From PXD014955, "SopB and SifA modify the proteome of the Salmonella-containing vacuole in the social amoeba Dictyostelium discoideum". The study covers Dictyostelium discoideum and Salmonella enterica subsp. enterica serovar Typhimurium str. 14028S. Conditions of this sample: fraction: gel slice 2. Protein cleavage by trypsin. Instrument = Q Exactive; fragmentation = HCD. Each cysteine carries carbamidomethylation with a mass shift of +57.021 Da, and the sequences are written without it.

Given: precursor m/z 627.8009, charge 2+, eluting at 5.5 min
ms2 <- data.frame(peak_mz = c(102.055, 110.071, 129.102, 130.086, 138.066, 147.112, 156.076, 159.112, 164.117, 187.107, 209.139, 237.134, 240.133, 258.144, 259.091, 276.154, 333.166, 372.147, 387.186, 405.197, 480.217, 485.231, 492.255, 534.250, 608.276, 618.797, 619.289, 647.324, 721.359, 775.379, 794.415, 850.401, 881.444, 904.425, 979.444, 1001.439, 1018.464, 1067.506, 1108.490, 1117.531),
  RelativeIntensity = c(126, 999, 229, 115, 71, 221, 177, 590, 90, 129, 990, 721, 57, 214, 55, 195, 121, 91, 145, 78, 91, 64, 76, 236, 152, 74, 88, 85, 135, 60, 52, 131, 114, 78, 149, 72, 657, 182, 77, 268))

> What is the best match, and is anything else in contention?
HVNEQLEEEK [very strong]

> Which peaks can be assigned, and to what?
E immonium = 102.055, H immonium = 110.071, y1-H2O = 129.102, y1-NH3 = 130.086, y1 = 147.112, a2 = 209.139, b2 = 237.134, y2-H2O = 258.144, int EE = 259.091, y2 = 276.154, b3-H2O = 333.166, int NEQ = 372.147, y3-H2O = 387.186, y3 = 405.197, b4 = 480.217, int NEQL = 485.231, b5 = 608.276, prec-H2O 2+ = 618.797, prec-NH3 2+ = 619.289, y5 = 647.324, b6 = 721.359, y6 = 775.379, b7 = 850.401, y7 = 904.425, b8 = 979.444, y8-NH3 = 1001.439, y8 = 1018.464, b9 = 1108.490, y9 = 1117.531